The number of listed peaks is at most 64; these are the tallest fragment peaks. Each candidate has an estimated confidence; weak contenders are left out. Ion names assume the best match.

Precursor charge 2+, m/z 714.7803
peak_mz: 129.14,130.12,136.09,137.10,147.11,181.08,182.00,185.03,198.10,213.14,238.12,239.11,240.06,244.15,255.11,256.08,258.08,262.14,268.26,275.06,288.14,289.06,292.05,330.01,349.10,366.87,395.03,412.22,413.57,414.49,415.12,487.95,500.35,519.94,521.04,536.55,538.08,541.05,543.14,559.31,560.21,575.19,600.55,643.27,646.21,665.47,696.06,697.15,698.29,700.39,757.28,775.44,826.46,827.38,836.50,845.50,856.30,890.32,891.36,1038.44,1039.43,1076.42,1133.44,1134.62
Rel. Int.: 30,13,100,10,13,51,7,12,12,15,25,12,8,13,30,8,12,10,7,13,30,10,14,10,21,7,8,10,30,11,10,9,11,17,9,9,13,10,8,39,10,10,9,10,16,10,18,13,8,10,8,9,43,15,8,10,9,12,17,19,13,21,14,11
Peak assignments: y1-H2O = 129.14, y1 = 147.11, b2-H3PO4 = 198.10, b3-H3PO4 = 255.11, y2 = 262.14, y3 = 349.10, y5 = 559.31, y5 isotope = 560.21, y6 = 646.21, y7-H2O = 757.28, y7 = 775.44, y8 = 890.32, y10 = 1076.42, y11 = 1133.44, y11 isotope = 1134.62
Best match: S[Phospho]QGGEDESPLSDK - almost certain, 99%
Modified residues: phosphorylation on S1 | Formula: C53H86N15O29P | Calculated monoisotopic mass: 1427.5453 Da | Precursor mass error: +0.5 ppm | Protein match: Repressor of RNA polymerase III transcription MAF1 homolog (Maf1, Q9D0U6) | Location: 75-87 | Organism: Mus musculus | Neutral mass: 1427.546 Da | Residues the ladder does not order: S1-Q2, G4-E5, P9-L10

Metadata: Species: Mus musculus. Conditions of this sample: material: endothelial cells; extract: phosphopeptide enrichment, TiO2. What were the spectra measured on? Orbitrap Fusion Lumos. Expect fragment mass errors of up to 0.5 m/z.